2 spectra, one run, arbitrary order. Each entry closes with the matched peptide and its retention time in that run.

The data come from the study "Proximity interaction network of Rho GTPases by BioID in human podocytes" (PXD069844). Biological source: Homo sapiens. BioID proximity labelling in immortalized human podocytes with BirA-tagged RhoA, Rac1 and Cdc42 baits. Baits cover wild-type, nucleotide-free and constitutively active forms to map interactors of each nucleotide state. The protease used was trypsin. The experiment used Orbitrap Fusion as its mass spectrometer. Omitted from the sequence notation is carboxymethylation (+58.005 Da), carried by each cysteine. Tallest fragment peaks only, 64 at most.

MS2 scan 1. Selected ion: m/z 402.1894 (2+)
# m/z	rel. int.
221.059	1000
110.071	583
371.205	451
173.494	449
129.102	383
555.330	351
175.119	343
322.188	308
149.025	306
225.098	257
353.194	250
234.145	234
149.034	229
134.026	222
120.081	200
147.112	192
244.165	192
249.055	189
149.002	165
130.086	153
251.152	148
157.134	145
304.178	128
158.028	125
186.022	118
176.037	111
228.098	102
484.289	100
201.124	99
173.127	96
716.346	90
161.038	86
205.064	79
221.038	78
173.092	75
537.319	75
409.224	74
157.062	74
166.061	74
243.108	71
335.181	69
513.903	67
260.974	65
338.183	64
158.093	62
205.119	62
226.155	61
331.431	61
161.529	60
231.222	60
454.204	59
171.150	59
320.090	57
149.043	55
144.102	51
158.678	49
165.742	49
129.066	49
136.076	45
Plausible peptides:
1) SCAIHSK	0.99
Identified fragments: 147.11 = y(1), 234.15 = y(2), 371.21 = y(3), 484.29 = y(4), 555.33 = y(5), 716.35 = y(6), 249.06 = b(2), 320.09 = b(3), 129.10 = y(1)-H2O, 130.09 = y(1)-NH3, 353.19 = y(3)-H2O, 537.32 = y(5)-H2O, 221.06 = a(2), 322.19 = int AIH, 338.18 = int IHS, 409.22 = int AIHS, 110.07 = immonium H
Eluted at 63.6 min

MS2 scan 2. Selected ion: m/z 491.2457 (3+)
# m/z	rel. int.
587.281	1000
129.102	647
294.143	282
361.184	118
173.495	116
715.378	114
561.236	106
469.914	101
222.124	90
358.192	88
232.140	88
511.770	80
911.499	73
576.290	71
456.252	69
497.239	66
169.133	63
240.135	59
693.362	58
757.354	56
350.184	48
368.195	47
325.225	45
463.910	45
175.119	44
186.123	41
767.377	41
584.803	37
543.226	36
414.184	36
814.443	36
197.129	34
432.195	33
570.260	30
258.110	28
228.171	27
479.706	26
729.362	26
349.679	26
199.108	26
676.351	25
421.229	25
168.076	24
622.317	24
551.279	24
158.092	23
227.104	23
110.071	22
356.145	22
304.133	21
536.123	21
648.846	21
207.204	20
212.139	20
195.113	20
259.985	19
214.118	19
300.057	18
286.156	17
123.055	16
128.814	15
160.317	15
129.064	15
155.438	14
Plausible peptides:
1) [+27.9949]-M[+15.9949]KQEPVKPEEGR	0.90
Identified fragments: 175.12 = y(1), 232.14 = y(2), 361.18 = y(3), 587.28 = y(5), 294.14 = y(5)^2, 715.38 = y(6), 358.19 = y(6)^2, 814.44 = y(7), 911.50 = y(8), 456.25 = y(8)^2, 584.80 = y(10)^2, 648.85 = y(11)^2, 304.13 = b(2), 432.20 = b(3), 561.24 = b(4), 757.35 = b(6), 158.09 = y(1)-NH3, 570.26 = y(5)-NH3, 349.68 = y(6)-NH3^2, 511.77 = y(9)-H2O^2, 576.29 = y(10)-NH3^2, 240.14 = b(2)-CH4SO, 368.20 = b(3)-CH4SO, 414.18 = b(3)-H2O, 497.24 = b(4)-CH4SO, 543.23 = b(4)-H2O, 693.36 = b(6)-CH4SO, 729.36 = a(6), 469.91 = p-CH4SO^3, 169.13 = int PV-CO, 197.13 = int PV, 199.11 = int EP-CO, 227.10 = int EP, 228.17 = int VK, 258.11 = int QE, 325.23 = int PVK, 356.15 = int PEE
Eluted at 30.9 min